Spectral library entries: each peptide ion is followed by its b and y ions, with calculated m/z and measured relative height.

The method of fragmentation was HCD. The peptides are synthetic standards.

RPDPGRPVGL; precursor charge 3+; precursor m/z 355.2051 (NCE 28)
  132.102 | 83 = y1
  189.123 | 30 = y2
  254.161 | 31 = b2
  340.185 | 32 = b6++
  348.214 | 10 = y7++
  369.188 | 95 = b3
  388.712 | 9 = b7++
  438.246 | 27 = b8++
  466.757 | 100 = b9++
  541.346 | 21 = y5
  598.367 | 25 = y6
  695.420 | 9 = y7

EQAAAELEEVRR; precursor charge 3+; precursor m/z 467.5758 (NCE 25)
  175.119 | 2 = y1
  215.648 | 1 = y3++
  258.108 | 3 = b2
  280.169 | 1 = y4++
  329.146 | 1 = b3
  331.220 | 1 = y2
  344.690 | 1 = y5++
  400.183 | 1 = b4
  401.233 | 9 = y6++
  430.288 | 1 = y3
  465.754 | 24 = y7++
  501.272 | 63 = y8++
  536.791 | 54 = y9++
  559.331 | 1 = y4
  572.309 | 100 = y10++
  600.262 | 1 = b6
  636.339 | 2 = y11++
  688.374 | 1 = y5
  801.458 | 1 = y6

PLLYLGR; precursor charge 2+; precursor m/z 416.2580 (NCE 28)
  175.119 | 5 = y1
  211.144 | 42 = b2
  232.140 | 4 = y2
  324.228 | 9 = b3
  345.224 | 10 = y3
  508.288 | 38 = y4
  621.372 | 100 = y5
  734.456 | 43 = y6

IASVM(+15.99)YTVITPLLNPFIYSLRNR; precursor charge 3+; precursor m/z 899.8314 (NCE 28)
  185.128 | 10 = b2
  272.160 | 15 = b3
  518.264 | 7 = b5
  583.327 | 6 = y9++
  801.959 | 45 = y13++
  852.483 | 65 = y14++
  881.444 | 7 = b8
  909.025 | 100 = y15++
  958.559 | 58 = y16++
  1009.083 | 78 = y17++
  1090.615 | 67 = y18++
  1164.133 | 35 = y19++
  1165.648 | 14 = y9

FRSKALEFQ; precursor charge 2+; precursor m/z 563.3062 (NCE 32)
  147.076 | 99 = y1
  294.145 | 58 = y2
  295.674 | 2 = b5++
  304.177 | 6 = b2
  352.216 | 5 = b6++
  391.209 | 2 = b3
  416.737 | 9 = b7++
  490.272 | 32 = b8++
  519.304 | 11 = b4
  590.341 | 16 = b5
  703.425 | 30 = b6
  822.436 | 3 = y7
  832.468 | 100 = b7
  979.536 | 38 = b8

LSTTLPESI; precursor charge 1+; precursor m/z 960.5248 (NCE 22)
  219.134 | 1 = y2
  348.177 | 1 = y3
  403.219 | 7 = b4
  445.229 | 100 = y4
  516.303 | 17 = b5
  558.313 | 6 = y5
  613.356 | 1 = b6
  659.361 | 2 = y6
  742.398 | 4 = b7
  760.409 | 2 = y7
  829.430 | 4 = b8

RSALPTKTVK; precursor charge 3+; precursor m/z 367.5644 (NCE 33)
  147.113 | 44 = y1
  238.166 | 1 = y4++
  244.140 | 9 = b2
  246.181 | 8 = y2
  315.178 | 100 = b3
  337.216 | 18 = y6++
  347.229 | 25 = y3
  428.256 | 75 = b8++
  428.262 | 75 = b4
  475.324 | 12 = y4
  576.372 | 21 = y5
  626.362 | 6 = b6
  673.424 | 20 = y6
  754.457 | 3 = b7

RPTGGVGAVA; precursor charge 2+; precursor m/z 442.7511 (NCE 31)
  189.123 | 11 = y2
  254.161 | 1 = b2
  260.160 | 1 = y3
  284.664 | 1 = b6++
  313.174 | 9 = b7++
  317.182 | 1 = y4
  348.693 | 8 = b8++
  355.209 | 1 = b3
  398.227 | 1 = b9++
  412.230 | 1 = b4
  469.252 | 2 = b5
  568.320 | 3 = b6
  625.342 | 34 = b7
  696.379 | 100 = b8
  795.447 | 5 = b9

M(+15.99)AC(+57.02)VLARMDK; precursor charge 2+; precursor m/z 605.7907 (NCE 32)
  147.113 | 29 = y1
  219.080 | 41 = b2
  262.140 | 14 = y2
  379.110 | 56 = b3
  393.180 | 7 = y3
  475.224 | 20 = b8++
  478.179 | 10 = b4
  496.754 | 40 = y8++
  532.273 | 13 = y9++
  549.281 | 16 = y4
  591.263 | 5 = b5
  620.318 | 57 = y5
  733.403 | 99 = y6
  832.471 | 73 = y7
  949.442 | 17 = b8
  992.502 | 100 = y8
  1063.539 | 34 = y9

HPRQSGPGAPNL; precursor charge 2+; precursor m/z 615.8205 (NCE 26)
  235.119 | 15 = b2
  343.198 | 73 = y3
  444.725 | 24 = b9++
  493.252 | 9 = b10++
  519.279 | 5 = b4
  547.291 | 31 = y11++
  550.273 | 22 = b11++
  568.309 | 7 = y6
  663.332 | 7 = b6
  817.406 | 7 = b8
  888.443 | 100 = b9
  996.522 | 12 = y10
  1093.575 | 28 = y11

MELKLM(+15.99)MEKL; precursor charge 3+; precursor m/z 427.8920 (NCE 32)
  132.102 | 83 = y1
  260.197 | 100 = y2
  261.090 | 62 = b2
  389.239 | 35 = y3
  454.751 | 59 = y7++
  511.293 | 46 = y8++
  520.280 | 68 = y4
  575.814 | 9 = y9++
  667.315 | 64 = y5
  762.389 | 21 = b6
  780.399 | 75 = y6
  908.494 | 41 = y7

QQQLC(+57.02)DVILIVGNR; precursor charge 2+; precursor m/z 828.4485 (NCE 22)
  175.119 | 3 = y1
  257.124 | 25 = b2
  289.162 | 4 = y2
  346.183 | 90 = y3
  385.183 | 15 = b3
  445.252 | 100 = y4
  498.267 | 16 = b4
  558.336 | 54 = y5
  579.819 | 3 = y10++
  636.361 | 3 = y11++
  658.298 | 5 = b5
  671.420 | 73 = y6
  700.390 | 15 = y12++
  764.419 | 6 = y13++
  773.325 | 5 = b6
  784.504 | 52 = y7
  872.393 | 10 = b7
  883.572 | 21 = y8
  985.477 | 15 = b8
  998.599 | 37 = y9
  1098.561 | 13 = b9
  1158.630 | 71 = y10
  1211.645 | 21 = b10
  1271.714 | 32 = y11
  1310.714 | 14 = b11
  1399.773 | 33 = y12
  1481.778 | 1 = b13

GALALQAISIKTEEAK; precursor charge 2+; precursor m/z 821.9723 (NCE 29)
  129.066 | 1 = b2
  147.113 | 15 = y1
  218.150 | 19 = y2
  242.150 | 64 = b3
  313.187 | 100 = b4
  347.193 | 6 = y3
  426.271 | 36 = b5
  476.235 | 6 = y4
  545.311 | 2 = y10++
  554.330 | 11 = b6
  577.283 | 22 = y5
  609.340 | 14 = y11++
  625.367 | 23 = b7
  665.882 | 26 = y12++
  701.401 | 24 = y13++
  705.378 | 27 = y6
  713.401 | 2 = b14++
  738.451 | 10 = b8
  757.943 | 14 = y14++
  818.462 | 16 = y7
  825.483 | 4 = b9
  905.494 | 65 = y8
  1018.578 | 53 = y9
  1089.615 | 80 = y10
  1167.710 | 4 = b12
  1217.674 | 57 = y11
  1296.752 | 5 = b13
  1330.758 | 35 = y12
  1401.795 | 12 = y13
  1425.795 | 7 = b14
  1496.832 | 2 = b15
  1514.879 | 2 = y14

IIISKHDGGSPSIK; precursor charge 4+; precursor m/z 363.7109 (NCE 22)
  147.113 | 44 = y1
  222.644 | 100 = y4++
  227.175 | 76 = b2
  260.197 | 30 = y2
  266.160 | 3 = y5++
  269.829 | 1 = b7+++
  336.854 | 5 = b10+++
  340.259 | 4 = b3
  347.229 | 79 = y3
  371.528 | 4 = y11+++
  409.223 | 67 = y12+++
  444.282 | 66 = y4
  446.917 | 41 = y13+++
  449.225 | 19 = y9++
  461.261 | 4 = b9++
  504.777 | 61 = b10++
  513.272 | 6 = y10++
  556.788 | 81 = y11++
  588.335 | 2 = y6
  596.820 | 3 = b12++
  613.330 | 20 = y12++
  645.357 | 6 = y7
  760.384 | 5 = y8
  897.442 | 6 = y9